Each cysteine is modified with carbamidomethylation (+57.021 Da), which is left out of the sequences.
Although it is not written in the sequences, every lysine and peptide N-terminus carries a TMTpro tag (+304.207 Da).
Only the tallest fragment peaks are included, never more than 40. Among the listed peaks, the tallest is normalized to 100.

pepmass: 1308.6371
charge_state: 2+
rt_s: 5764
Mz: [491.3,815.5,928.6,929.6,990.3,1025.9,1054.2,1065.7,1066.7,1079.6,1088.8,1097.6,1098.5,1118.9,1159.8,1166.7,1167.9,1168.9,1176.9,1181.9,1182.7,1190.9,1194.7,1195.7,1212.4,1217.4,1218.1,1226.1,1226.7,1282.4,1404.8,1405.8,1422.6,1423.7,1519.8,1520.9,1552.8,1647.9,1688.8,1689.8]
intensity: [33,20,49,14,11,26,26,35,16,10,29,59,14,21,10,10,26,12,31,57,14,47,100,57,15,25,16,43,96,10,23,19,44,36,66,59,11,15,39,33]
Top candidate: WPNLIHEPLDQGNCAGSWAF
How sure: 99%
PTMs: only the fixed ones; Chemical formula: C113[13C]7H171N29[15N]2O33S; Explained intensity: 68%; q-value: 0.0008; Protein: Tubulointerstitial nephritis antigen-like (TINAGL1, Q9GZM7); Observed mass: 2615.260 Da; Peptide ends: one end was not made by the enzyme; Order taken from the database: P2-L4, P8-L9, G12-C14, A15-G16, S17-W18
Peak assignments: b1 at 491.3, b4 at 815.5, b5 at 928.6, b5 iso1 at 929.6, b14 2+ at 990.3, b16 2+ at 1054.2, b6 at 1065.7, b6 iso1 at 1066.7, y10 or b17 2+ at 1097.6, a7 at 1166.7, b18 2+ at 1190.9, b7 at 1194.7, b7 iso1 at 1195.7, y11 at 1212.4, b19 2+ at 1226.1, b9 at 1404.8, b9 iso1 at 1405.8, y13 at 1422.6, y13 iso1 at 1423.7, b10 at 1519.8, b10 iso1 at 1520.9, b11 at 1647.9, y15 at 1688.8, y15 iso1 at 1689.8

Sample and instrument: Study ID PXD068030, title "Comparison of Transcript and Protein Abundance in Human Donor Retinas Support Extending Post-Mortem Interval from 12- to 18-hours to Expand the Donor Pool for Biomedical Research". Taxon: Homo sapiens. Retina punches were lysed in SDS/TEAB by bead beating and sonication, then S-Trap trypsin digested and TMTpro 16-plex labelled. The mixture was split into 20 online high-pH fractions, then run on low-pH 140-min RP LC on an Orbitrap Eclipse with SPS-MS3. Recorded for this sample: material: retina (macular punch inferior to fovea); mixed in multiplex: post-mortem interval 12 h and 18 h, 7 donors; fraction: high pH fraction 29% acetonitrile. The peptides come from proteins digested with trypsin. Instrument: Orbitrap Eclipse; fragmentation: CID. Expect fragment mass errors of up to 0.5 m/z.